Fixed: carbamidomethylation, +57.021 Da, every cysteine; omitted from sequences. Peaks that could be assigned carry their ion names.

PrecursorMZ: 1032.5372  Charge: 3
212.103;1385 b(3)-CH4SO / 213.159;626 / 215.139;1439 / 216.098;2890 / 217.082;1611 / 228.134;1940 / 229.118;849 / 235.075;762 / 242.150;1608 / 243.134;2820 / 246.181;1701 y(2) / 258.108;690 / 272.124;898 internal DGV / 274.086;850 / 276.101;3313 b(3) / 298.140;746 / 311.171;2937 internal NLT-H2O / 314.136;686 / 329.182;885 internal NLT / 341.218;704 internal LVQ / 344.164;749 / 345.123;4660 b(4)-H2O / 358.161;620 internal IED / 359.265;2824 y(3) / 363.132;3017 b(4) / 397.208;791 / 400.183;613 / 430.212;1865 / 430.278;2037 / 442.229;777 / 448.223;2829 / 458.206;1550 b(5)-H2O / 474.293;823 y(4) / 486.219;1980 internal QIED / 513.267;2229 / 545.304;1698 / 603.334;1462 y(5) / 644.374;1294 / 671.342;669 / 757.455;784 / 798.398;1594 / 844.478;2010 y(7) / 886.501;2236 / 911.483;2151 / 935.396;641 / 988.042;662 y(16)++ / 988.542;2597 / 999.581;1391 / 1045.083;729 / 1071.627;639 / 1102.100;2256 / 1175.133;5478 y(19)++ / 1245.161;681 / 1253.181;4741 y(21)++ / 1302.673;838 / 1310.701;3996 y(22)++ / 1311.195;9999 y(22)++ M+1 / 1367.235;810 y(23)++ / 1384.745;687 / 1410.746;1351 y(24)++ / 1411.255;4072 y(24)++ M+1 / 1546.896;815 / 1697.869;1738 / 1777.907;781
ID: AGM[Oxidation]SIDGVFNLTNVDRWFLVQIEDLVK (90%)
Mods: oxidation on M3
Chemical formula: C140H219N35O42S
Calculated mass: 3094.5798 Da
Precursor mass error: +3.2 ppm
Intensity explained: 54%
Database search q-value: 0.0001
Source protein: Carbamoyl phosphate synthase large chain (carB, B6END0)
Protein positions: 445-471
Neutral mass: 3094.590 Da
Order not fixed by the main ion series: A1-M3, G7-V8, F9-L11, T12-V20, Q21-I22, V26-K27

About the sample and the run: organism=Aliivibrio salmonicida LFI1238. The sample: strain: LFI1238; medium: minimal medium with 1% beta-chitin as sole carbon source; time: mid-exponential phase. Proteolytic enzyme: trypsin. Instrument: Q Exactive, HCD.